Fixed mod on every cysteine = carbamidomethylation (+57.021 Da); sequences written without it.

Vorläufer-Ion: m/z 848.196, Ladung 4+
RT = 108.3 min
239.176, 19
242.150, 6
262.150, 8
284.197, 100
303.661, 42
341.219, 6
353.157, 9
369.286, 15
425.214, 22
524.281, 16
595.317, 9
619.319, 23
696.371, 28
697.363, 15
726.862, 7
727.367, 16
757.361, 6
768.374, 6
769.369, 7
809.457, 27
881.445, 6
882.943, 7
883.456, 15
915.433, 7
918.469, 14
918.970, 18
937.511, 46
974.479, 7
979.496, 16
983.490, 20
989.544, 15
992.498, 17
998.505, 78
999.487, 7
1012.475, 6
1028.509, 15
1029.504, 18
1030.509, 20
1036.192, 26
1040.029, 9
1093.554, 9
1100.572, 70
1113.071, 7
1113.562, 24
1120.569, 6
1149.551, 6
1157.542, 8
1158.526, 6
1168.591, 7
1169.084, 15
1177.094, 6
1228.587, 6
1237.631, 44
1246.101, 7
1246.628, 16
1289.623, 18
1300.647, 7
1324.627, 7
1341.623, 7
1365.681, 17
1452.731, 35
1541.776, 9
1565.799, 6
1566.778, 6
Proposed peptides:
1. LGIIGTGSISHQFIEAAQ(deam)LSQHYQLTAVYSR [60%]
2. LGIIGTGSISHQFIEAAQLSQHYQLTAVYSR at M+1 [35%]
From protein: Gfo/Idh/MocA family oxidoreductase (IGS65_001655, A0AAX1K433)
Organism: Streptococcus mutans
Peak identities under the best match: int QL 242.150, y(2)+ 262.150, b(3)+ 284.197, int GIIG 341.219, int SHQ 353.157, y(3)+ 425.214, y(4)+ 524.281, y(5)+ 595.317, y(10)++ 619.319, y(6)+ 696.371, y(12)++ 726.862, y(7)+ 809.457, y(15)++ 883.456, y(16)++ 918.970, y(8)+ 937.511, y(17)-H2O++ 974.479, y(26)+++ 979.496, y(17)++ 983.490, y(27)+++ 998.505, y(28)+++ 1036.192, y(18)++ 1040.029, y(9)+ 1100.572, y(19)++ 1113.562, y(20)-H2O++ 1168.591, y(20)-NH3++ 1169.084, y(10)+ 1237.631, y(21)++ 1246.101, y(22)++ 1289.623, y(11)+ 1365.681, y(12)+ 1452.731, y(13)+ 1565.799

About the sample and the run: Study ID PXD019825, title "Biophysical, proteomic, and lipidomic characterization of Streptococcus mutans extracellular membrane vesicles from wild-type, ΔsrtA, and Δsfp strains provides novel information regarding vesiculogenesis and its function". organism=Streptococcus mutans serotype C. Experimental condition: material: cytoplasmic membrane; medium: Terleckyj defined medium; genotype: wild type. Protease used: trypsin. Acquired on Q Exactive HF.